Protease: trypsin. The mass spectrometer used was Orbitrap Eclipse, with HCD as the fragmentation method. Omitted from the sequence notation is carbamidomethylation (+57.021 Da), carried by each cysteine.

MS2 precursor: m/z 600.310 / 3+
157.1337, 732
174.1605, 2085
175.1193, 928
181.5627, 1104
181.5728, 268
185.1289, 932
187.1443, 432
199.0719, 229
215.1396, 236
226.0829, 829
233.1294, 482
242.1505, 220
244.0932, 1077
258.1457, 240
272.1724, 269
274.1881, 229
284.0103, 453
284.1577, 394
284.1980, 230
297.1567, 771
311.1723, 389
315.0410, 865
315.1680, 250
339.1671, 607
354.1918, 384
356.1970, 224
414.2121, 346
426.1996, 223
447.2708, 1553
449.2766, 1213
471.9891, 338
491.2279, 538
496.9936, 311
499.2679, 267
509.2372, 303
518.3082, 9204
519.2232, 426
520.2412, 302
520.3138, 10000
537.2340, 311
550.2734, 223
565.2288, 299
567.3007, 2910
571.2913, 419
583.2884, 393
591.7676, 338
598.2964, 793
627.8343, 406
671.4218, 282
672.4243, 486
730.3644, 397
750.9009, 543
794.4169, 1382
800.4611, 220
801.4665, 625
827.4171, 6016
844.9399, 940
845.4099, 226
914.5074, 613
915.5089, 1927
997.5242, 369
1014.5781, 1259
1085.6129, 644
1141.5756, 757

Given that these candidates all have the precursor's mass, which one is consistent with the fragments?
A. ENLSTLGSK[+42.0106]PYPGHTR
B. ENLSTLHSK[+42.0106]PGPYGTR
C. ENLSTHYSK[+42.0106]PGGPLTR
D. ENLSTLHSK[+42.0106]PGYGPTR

Option A: ENLSTLGSK[+42.0106]PYPGHTR. Matches among the b and y ions: 12 for A, 6 for B, 3 for C and 6 for D.

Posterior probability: 0.99
What each peak is: 175.1193 -> y1; 226.0829 -> b2-H2O; 244.0932 -> b2; 258.1457 -> int(LGS); 284.1577 -> y5++; 297.1567 -> int(NLS-H2O); 315.1680 -> int(NLS); 339.1671 -> b3-H2O; 414.2121 -> y7++; 426.1996 -> b4-H2O; 499.2679 -> y8++; 550.2734 -> y5-NH3; 567.3007 -> y5; 571.2913 -> y10++; 627.8343 -> y11++; 730.3644 -> y6; 827.4171 -> y7; 997.5242 -> y8; 1141.5756 -> y10